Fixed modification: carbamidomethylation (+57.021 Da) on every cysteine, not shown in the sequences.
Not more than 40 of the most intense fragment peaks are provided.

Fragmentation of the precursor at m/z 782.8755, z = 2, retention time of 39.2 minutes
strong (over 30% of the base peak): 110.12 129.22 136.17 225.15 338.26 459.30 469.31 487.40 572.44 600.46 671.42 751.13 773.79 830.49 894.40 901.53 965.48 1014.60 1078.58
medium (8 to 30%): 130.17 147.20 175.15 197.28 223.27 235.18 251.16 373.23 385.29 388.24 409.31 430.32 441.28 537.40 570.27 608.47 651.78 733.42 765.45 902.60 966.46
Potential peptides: {"VYSHIAPYM[Oxidation]GGPEK": "very high"}
Modifications: oxidation on M9; Calculated mass: 1563.7392 Da; Precursor error: -1.7 ppm; Neutral mass: 1563.736 Da; Residues whose order the peaks leave open: P7-M9, P12-E13
Peaks accounted for:
y8 894.40
y9 965.48
y5 487.40
b5 600.46
b6 671.42
a4 459.30
immonium H 110.12
prec-H2O^2 773.79
immonium Y 136.17
b4-H2O 469.31
y10 1078.58
y1-H2O 129.22
a2 235.18
y3 373.23
y12^2 651.78
y1 147.20
y11^2 608.47
y13^2 733.42
y9 isotope 966.46
y4 430.32

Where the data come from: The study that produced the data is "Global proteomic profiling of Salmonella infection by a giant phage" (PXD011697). This one is from Salmonella phage SPN3US. Conditions of this sample: material: cells; medium: M9CA medium with glucose. For digestion, trypsin was used. Which instrument? Orbitrap Fusion Lumos. Expect fragment mass errors of up to 0.5 m/z.